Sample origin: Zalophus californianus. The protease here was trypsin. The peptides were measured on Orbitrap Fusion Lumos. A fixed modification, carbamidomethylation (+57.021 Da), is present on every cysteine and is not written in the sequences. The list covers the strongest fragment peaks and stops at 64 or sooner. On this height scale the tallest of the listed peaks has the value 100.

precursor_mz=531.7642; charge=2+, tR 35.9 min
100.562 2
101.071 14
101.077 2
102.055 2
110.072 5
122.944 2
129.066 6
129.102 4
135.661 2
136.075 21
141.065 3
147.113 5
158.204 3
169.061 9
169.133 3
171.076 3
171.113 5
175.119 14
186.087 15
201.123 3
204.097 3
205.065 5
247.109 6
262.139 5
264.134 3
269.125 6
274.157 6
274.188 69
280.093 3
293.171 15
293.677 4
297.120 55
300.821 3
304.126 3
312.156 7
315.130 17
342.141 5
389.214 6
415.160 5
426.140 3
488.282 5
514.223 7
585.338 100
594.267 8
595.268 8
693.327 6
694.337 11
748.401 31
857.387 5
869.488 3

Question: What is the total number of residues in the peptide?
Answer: Length: 9 residues.

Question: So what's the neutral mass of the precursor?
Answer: M = (m/z − 1.00728) × 2 = 1061.514 Da.

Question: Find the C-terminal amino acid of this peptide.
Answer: R (arginine).

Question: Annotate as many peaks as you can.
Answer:
mz,ion
101.07,immonium Q
102.06,a1
136.08,immonium Y
169.06,b2-H2O
175.12,y1
186.09,internal-GQ
274.19,y2
293.17,y5++
297.12,b3-H2O
312.16,internal-PVD
315.13,b3
389.21,y3
488.28,y4
585.34,y5
748.40,y6

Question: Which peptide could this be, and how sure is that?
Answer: EGQYPVDVR (confident)